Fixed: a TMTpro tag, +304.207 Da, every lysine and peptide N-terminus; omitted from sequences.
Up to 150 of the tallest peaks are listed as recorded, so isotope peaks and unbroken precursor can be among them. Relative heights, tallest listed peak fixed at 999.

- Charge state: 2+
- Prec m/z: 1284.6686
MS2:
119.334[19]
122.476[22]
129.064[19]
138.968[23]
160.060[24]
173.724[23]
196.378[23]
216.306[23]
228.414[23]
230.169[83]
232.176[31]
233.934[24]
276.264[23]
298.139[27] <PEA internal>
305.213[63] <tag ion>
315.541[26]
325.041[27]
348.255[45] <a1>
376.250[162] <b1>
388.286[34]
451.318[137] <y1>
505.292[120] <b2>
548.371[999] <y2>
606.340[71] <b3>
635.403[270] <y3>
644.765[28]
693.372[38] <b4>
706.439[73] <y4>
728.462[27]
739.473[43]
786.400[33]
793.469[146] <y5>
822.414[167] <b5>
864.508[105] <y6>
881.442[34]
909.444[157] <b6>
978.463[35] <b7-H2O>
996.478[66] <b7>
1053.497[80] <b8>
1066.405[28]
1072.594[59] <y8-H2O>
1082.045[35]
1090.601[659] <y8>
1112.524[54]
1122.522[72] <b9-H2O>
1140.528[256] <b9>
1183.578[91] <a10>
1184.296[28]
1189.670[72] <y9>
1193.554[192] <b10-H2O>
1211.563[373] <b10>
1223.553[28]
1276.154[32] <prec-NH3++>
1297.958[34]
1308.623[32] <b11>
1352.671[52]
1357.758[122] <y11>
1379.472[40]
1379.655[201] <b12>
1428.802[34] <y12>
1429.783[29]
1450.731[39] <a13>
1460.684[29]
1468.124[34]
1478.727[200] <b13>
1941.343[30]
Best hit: AETSESSGSAPAVPEASASPK (very high)
Mods: only the fixed ones; Formula: C96[13C]14H180N24[15N]4O41; Calculated monoisotopic mass: 2567.3212 Da; Precursor mass error: +0.6 ppm; Intensity explained: 83%; Backbone bonds with an ion: 19 of 20; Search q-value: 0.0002; From protein: Methyl-CpG-binding protein 2 (Mecp2, Q9Z2D6); Protein positions: 62-82; Taxon: Mus musculus; Residues whose order the peaks leave open: P14-E15

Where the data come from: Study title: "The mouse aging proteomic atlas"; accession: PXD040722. The biological material was derived from Mus musculus. Cleavage enzyme: trypsin. Tandem mass spectra were obtained on Orbitrap Fusion Lumos.